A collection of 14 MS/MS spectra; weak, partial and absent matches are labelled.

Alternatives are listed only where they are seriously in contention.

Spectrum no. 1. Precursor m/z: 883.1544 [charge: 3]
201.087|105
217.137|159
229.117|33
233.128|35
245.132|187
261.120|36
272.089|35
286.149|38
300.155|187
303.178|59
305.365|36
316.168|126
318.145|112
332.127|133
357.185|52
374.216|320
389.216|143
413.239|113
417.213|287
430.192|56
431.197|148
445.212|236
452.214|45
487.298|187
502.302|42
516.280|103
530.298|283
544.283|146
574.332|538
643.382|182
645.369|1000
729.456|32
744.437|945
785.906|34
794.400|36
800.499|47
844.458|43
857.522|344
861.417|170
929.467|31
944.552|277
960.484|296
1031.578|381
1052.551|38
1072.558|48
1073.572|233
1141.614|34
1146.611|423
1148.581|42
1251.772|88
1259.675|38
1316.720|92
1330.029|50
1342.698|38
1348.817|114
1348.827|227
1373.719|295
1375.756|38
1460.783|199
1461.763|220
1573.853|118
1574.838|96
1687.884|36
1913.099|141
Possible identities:
1. LMAEVPYGVLLSGGLDSSLVASIAQR via the M+1 peak (90%)
Order not fixed by the main ion series: L1-M2, P6-G8, S12-G13, G14-L15, Q25-R26
Labelled peaks:
645.369: y6
744.437: y7
574.332: y5
1146.611: y11
1031.578: y10
857.522: y8
374.216: y3
960.484: b9
417.213: internal VPYG
530.298: internal PYGVL
944.552: y9
445.212: b4
1073.572: b10
1460.783: y15
487.298: y4
245.132: b2
300.155: internal AEV
643.382: internal PYGVLL
861.417: b8
217.137: a2
431.197: internal MAEV
544.283: b5
332.127: internal MAE
316.168: b3
1573.853: y16
318.145: internal PYG
201.087: internal AE
1316.720: y13
303.178: y2
357.185: y3-NH3
286.149: y2-NH3
229.117: internal EV

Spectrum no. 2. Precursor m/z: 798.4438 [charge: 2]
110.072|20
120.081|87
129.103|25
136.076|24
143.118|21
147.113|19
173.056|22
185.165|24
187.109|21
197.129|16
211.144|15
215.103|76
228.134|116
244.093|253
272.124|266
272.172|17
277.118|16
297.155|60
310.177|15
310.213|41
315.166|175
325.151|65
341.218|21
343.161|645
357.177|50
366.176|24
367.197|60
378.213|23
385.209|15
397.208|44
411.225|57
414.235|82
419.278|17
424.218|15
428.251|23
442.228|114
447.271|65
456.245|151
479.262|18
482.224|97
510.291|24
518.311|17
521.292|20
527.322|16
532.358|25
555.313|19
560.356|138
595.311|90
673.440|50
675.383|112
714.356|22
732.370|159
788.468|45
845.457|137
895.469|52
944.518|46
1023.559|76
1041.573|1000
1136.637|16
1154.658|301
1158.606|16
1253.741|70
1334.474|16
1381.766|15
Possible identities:
1. VDGAVLPVLHLN[Deamidated]GYK (99%)
Order not fixed by the main ion series: V1-D2
Labelled peaks:
1041.573: y9
343.161: b4
1154.658: y10
272.124: b3
244.093: internal DGA
315.166: a4
732.370: y6
560.356: internal PVLHL
845.457: y7
228.134: internal GAV
442.228: b5
675.383: internal PVLHLN[Deamidated]
482.224: y4
595.311: y5
414.235: a5
215.103: b2
1253.741: y11
447.271: internal PVLH
325.151: b4-H2O
367.197: y3
944.518: y8
310.213: internal VLP
129.103: y1-H2O
366.176: internal HLN[Deamidated]
136.076: imm. Y
173.056: internal DG
187.109: a2
341.218: internal GAVL
110.072: imm. H
521.292: y9(2+)
555.313: b6
147.113: y1
479.262: internal LHLN[Deamidated]
197.129: internal PV
527.322: a6
1381.766: y13
310.177: y2
424.218: b5-H2O
211.144: internal LP

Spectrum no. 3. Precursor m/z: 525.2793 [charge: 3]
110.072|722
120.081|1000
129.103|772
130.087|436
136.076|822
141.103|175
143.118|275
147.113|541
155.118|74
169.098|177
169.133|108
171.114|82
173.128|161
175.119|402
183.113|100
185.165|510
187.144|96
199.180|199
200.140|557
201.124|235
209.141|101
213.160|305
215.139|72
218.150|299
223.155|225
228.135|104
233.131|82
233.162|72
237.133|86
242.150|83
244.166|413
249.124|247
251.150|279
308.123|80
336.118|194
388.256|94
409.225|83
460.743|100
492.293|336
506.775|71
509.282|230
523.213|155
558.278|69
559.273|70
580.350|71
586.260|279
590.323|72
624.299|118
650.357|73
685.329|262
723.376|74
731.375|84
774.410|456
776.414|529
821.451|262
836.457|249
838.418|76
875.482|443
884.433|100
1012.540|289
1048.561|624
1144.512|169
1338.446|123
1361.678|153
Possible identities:
1. IN[Deamidated]GYIHVSVSDAVAK (90%)
Order not fixed by the main ion series: I1-I5, S8-D11, A12-V13
Labelled peaks:
136.076: imm. Y
129.103: y1-H2O
110.072: imm. H
200.140: y2-H2O
147.113: y1
776.414: y8
875.482: y9
130.087: y1-NH3
218.150: y2
1012.540: y10
201.124: a2
336.118: internal N[Deamidated]GY
388.256: y4
242.150: internal AVA
506.775: y10(2+)

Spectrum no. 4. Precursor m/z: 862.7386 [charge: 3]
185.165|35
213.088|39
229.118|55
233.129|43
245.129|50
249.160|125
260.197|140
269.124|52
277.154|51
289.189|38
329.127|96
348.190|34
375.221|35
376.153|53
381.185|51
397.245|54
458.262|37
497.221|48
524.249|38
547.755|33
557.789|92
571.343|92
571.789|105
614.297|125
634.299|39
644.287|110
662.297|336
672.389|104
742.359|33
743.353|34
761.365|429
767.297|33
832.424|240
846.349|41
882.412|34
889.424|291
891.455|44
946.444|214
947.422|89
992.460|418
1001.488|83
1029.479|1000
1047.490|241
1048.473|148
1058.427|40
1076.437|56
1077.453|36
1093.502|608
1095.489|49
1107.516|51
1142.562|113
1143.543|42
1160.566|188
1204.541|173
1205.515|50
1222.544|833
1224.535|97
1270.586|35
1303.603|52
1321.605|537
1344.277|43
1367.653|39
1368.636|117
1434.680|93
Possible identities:
1. YLAAGNDNGNIDPYDTSSWEIAAK via the M+1 peak (40%)
2. YLAAGNDN[Deamidated]GNIDPYDTSSWEIAAK (10%)
Labelled peaks under the best match:
249.160: a2
277.154: b2
1107.516: y10
891.455: y8
1367.653: y12
289.189: y3
1270.586: y11
348.190: b3

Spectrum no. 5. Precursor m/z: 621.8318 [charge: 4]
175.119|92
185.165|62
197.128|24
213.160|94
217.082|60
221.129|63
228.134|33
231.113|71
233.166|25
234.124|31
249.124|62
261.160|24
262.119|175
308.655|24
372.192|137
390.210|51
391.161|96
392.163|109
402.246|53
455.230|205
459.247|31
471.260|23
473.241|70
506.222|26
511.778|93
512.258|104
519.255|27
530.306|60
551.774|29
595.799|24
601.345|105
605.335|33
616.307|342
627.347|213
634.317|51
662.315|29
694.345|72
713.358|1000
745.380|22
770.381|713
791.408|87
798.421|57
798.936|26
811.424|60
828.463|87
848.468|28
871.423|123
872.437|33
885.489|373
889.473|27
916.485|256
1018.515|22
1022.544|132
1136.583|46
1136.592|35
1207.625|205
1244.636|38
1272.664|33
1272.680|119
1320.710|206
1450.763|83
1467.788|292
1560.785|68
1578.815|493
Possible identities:
1. [Carbamidomethyl]-VKVDGAYVQFLANHGNLAQNIR (60%)
2. VK[Carbamidomethyl]VDGAYVQFLANHGNLAQNIR (5%)
Labelled peaks under the best match:
1578.815: y14-NH3
885.489: y8
1467.788: y13
627.347: b6
1320.710: y12
1207.625: y11
1022.544: y9
601.345: y5
511.778: y9(2+)
175.119: y1
828.463: y7
791.408: b14-H2O(2+)
1450.763: y13-NH3
530.306: y4
798.421: y14(2+)
402.246: y3
1136.592: y10
872.437: b8-NH3
889.473: b8
595.799: y11-NH3(2+)

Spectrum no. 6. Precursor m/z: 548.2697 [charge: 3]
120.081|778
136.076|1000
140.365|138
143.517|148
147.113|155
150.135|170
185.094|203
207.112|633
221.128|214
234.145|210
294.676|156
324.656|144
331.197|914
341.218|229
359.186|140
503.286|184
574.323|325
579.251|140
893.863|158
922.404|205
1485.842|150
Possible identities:
1. APHADSPSGTFAATPSK via the M+1 peak (90%)
Order not fixed by the main ion series: A1-S6, P7-F11, A13-T14
Labelled peaks:
331.197: y3
120.081: imm. F
574.323: y6
234.145: y2
185.094: internal SP
503.286: y5
147.113: y1
579.251: b6
359.186: b4-H2O

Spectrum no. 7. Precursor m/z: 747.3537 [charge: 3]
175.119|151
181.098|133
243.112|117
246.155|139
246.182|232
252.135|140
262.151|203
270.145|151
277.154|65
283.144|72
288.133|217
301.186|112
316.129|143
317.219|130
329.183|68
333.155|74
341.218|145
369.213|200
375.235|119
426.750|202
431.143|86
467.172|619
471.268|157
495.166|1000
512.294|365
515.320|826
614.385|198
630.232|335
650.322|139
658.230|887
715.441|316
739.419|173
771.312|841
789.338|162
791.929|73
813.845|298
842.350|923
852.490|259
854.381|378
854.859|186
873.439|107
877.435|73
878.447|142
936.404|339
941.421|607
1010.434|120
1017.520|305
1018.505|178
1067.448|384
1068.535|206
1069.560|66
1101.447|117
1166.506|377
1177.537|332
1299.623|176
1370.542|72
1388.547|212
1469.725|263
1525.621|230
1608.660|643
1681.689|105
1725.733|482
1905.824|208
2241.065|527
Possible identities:
1. C[Pyro-carbamidomethyl]VDHYIAVC[Carbamidomethyl]ASEHTVPTAVK (70%)
Labelled peaks:
495.166: b4
842.350: b7
658.230: b5
771.312: b6
515.320: y5
1608.660: b14-H2O
467.172: a4
941.421: b8
1725.733: b15
630.232: a5
715.441: y7
813.845: b14(2+)
1469.725: y14
852.490: y8
246.182: y2
1525.621: b13
1388.547: b12
1905.824: b17-H2O
426.750: y8(2+)
369.213: internal VPTA
614.385: y6
1299.623: y12
270.145: internal PTA
252.135: internal PTA-H2O
650.322: y12(2+)
317.219: y3
1101.447: b9
873.439: y16(2+)
1370.542: b12-H2O
277.154: internal YI

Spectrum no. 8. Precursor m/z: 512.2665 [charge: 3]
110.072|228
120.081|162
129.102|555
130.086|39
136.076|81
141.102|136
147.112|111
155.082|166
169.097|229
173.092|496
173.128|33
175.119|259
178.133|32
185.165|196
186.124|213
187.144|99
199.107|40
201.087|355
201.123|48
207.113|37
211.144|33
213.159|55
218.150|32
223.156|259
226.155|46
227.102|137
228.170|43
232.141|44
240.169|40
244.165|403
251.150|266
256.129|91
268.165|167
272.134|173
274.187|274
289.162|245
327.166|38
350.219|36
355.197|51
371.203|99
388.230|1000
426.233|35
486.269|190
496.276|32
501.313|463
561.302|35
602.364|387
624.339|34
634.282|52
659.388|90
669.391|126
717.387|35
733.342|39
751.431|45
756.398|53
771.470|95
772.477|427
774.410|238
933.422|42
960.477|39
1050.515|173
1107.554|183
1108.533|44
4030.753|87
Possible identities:
1. AEVKFE[Carbamidomethyl]GDTLVNR (65%)
2. AEVK[Carbamidomethyl]FEGDTLVNR (10%)
Labelled peaks under the best match:
388.230: y3
173.092: a2
501.313: y4
602.364: y5
201.087: b2
175.119: y1
289.162: y2
774.410: y7
185.165: internal LV-CO
1107.554: y9
272.134: y2-NH3
120.081: imm. F
371.203: y3-NH3
213.159: internal LV
756.398: y7-H2O
228.170: internal VK
933.422: b8
960.477: y8
561.302: internal VKFE[Carbamidomethyl]
717.387: y6

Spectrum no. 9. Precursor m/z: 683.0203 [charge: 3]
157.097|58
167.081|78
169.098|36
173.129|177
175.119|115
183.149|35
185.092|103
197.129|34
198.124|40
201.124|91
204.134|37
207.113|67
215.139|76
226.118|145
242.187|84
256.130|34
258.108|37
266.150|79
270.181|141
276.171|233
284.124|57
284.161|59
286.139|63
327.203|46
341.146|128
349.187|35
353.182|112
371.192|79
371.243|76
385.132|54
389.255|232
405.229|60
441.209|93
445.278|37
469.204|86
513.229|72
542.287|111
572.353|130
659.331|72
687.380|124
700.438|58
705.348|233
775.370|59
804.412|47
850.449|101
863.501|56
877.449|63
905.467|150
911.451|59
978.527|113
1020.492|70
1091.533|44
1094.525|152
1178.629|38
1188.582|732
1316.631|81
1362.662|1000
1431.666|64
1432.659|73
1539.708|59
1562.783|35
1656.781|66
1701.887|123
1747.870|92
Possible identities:
1. FKIPQDGAPADTVYHMVR via the M+2 peak (90%)
Order not fixed by the main ion series: F1-K2, P4-Q5, G7-A8, M16-V17
Labelled peaks:
1188.582: y10
705.348: y5
276.171: b2
389.255: b3
905.467: y7
226.118: internal GAP
341.146: internal PQD
175.119: y1
353.182: y5(2+)
542.287: y4
469.204: internal PQDGA
1316.631: y12
371.243: b3-H2O
1432.659: y13+i
1020.492: y8
1656.781: y15
1431.666: y13
405.229: y3
284.124: internal PAD
804.412: y6
1091.533: y9

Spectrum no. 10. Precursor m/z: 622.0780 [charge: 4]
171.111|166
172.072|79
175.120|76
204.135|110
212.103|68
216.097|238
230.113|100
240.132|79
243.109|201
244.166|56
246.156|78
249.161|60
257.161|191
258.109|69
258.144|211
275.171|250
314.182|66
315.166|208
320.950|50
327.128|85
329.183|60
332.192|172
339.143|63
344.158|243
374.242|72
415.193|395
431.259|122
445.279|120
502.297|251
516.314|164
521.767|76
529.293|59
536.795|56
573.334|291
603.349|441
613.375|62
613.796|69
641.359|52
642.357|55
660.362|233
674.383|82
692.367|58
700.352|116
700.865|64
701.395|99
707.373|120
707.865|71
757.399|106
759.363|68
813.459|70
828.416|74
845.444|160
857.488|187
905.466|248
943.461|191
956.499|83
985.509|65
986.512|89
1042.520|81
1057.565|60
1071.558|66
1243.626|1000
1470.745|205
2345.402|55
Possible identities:
1. TNQAILIGHH[Carbamidomethyl]GEAAVAGNASAAVQK (30%)
2. TNQAILIGH[Carbamidomethyl]HGEAAVAGNASAAVQK (30%)
3. TNQAILIGHHGE[Carbamidomethyl]AAVAGNASAAVQK (10%)
Labelled peaks under the best match:
603.349: y6
415.193: b4
275.171: y2
344.158: b3
216.097: b2
258.144: y2-NH3
1470.745: b14
243.109: internal AGN
257.161: y2-H2O
516.314: y5
845.444: y9
445.279: y4
700.352: b13(2+)
757.399: y23(3+)
230.113: internal ASA
327.128: b3-NH3
674.383: y7
828.416: y9-NH3
374.242: y3
258.109: internal GEA
212.103: internal ASA-H2O
1071.558: y22(2+)
985.509: b20(2+)
329.183: y7-NH3(2+)
641.359: b6

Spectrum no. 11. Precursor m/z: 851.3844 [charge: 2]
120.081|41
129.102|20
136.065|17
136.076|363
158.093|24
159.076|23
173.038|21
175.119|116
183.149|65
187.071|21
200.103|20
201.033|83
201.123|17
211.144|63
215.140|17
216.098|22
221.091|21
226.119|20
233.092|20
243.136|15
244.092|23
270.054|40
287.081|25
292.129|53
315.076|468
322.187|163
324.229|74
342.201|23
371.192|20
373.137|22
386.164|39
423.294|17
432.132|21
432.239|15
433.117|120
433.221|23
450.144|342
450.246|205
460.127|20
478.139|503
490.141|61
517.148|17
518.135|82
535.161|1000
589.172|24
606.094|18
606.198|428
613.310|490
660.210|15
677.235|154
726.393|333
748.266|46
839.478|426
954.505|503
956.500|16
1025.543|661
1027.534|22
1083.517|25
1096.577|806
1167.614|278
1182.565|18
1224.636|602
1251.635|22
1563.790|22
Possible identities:
1. C[Pyro-carbamidomethyl]GNYGAAADLLYQFR (75%)
Labelled peaks:
535.161: b5
1096.577: y9
1025.543: y8
1224.636: y11
478.139: b4
954.505: y7
613.310: y4
315.076: b3
606.198: b6
839.478: y6
136.076: imm. Y
450.144: a4
726.393: y5
1167.614: y10
450.246: y3
322.187: y2
677.235: b7
175.119: y1
201.033: b2
518.135: b5-NH3
292.129: internal YQ
748.266: b8
120.081: imm. F
287.081: a3
589.172: b6-NH3
158.093: y1-NH3
342.201: internal DLL
433.221: y3-NH3
159.076: internal AD-CO
187.071: internal AD
221.091: internal YG
173.038: a2
200.103: internal GAA
460.127: b4-H2O
371.192: internal AADL
517.148: b5-H2O
660.210: b7-NH3
432.239: y3-H2O

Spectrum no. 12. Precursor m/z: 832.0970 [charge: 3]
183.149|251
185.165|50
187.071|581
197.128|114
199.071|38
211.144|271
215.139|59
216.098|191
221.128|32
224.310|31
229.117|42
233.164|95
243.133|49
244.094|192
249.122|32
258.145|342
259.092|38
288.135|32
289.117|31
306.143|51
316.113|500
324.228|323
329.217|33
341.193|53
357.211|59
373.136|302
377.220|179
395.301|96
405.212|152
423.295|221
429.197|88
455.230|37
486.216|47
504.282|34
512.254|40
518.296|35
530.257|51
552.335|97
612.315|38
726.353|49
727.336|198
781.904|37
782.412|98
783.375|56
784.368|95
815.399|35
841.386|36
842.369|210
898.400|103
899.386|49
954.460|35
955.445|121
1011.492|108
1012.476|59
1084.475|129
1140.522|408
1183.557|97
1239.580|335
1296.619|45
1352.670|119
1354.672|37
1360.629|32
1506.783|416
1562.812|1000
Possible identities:
1. GEELFTGVVPILVELDGDVNGH[Carbamidomethyl]K (65%)
2. GEELFTGVVPILVELDGD[Carbamidomethyl]VNGHK (5%)
Labelled peaks under the best match:
1562.812: y14
187.071: b2
316.113: b3
1140.522: y10
258.145: internal TGV
1239.580: y11
324.228: internal PIL
423.295: internal VPIL
405.212: internal FTGV
1352.670: y12
1011.492: y9
898.400: y8
552.335: internal PILVE
429.197: b4
357.211: internal TGVV
783.375: y7
341.193: y2
306.143: internal FTG
726.353: y6
512.254: y4
781.904: y14(2+)
815.399: b8-H2O
288.135: internal FTG-H2O

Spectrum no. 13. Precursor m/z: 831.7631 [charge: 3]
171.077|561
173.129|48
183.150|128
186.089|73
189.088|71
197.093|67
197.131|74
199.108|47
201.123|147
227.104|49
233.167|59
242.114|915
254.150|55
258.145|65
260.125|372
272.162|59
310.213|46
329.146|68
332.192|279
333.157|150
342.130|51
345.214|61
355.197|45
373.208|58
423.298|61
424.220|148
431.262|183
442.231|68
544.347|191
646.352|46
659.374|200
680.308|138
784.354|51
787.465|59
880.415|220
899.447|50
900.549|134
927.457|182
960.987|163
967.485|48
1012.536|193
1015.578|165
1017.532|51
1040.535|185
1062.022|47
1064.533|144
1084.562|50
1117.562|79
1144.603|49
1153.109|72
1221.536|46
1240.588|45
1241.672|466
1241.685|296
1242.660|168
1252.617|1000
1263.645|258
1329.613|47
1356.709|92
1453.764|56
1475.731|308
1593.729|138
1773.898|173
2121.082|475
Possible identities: no reliable match

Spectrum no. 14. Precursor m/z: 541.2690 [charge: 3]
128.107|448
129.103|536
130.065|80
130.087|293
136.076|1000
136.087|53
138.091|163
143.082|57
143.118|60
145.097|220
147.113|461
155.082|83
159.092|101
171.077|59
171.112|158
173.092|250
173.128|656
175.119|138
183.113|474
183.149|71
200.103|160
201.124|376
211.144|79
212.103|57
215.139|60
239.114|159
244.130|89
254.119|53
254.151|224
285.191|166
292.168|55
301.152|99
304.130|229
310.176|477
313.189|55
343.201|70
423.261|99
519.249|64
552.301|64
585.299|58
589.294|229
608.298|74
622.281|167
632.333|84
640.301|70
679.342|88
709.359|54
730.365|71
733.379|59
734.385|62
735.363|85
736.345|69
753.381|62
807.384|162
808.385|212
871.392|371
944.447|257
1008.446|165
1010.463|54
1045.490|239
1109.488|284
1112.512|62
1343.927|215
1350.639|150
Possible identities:
1. VTAAGITHGM[Oxidation]DELYK (99%)
Order not fixed by the main ion series: V1-T2, G5-I6, G9-D11
Labelled peaks:
136.076: imm. Y
173.128: a2
129.103: y1-H2O
310.176: y2
183.113: b2-H2O
147.113: y1
201.124: b2
871.392: y7
130.087: y1-NH3
1109.488: y9
944.447: y8-CH4SO
173.092: internal TA
1045.490: y9-CH4SO
254.151: b3-H2O
145.097: internal TA-CO
1008.446: y8
807.384: y7-CH4SO
200.103: internal AAG
239.114: internal TH
171.112: internal GI
1350.639: y12
423.261: y3
301.152: internal TAAG
244.130: internal TAA
155.082: internal TA-H2O
640.301: y11(2+)
343.201: b4
552.301: y4
143.118: internal GI-CO
215.139: internal IT
143.082: internal AA
292.168: y2-H2O
313.189: internal AAGI

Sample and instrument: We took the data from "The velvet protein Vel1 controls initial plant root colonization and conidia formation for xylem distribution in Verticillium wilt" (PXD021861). The sample was taken from Verticillium dahliae JR2. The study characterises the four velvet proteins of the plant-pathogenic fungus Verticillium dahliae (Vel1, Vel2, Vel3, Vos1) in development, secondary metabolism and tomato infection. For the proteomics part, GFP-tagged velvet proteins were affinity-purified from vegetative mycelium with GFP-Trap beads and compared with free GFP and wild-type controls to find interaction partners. The digest was prepared with trypsin. These spectra were measured on Q Exactive HF. Fragment peaks have been charge-reduced to 1+ wherever their charge could be determined.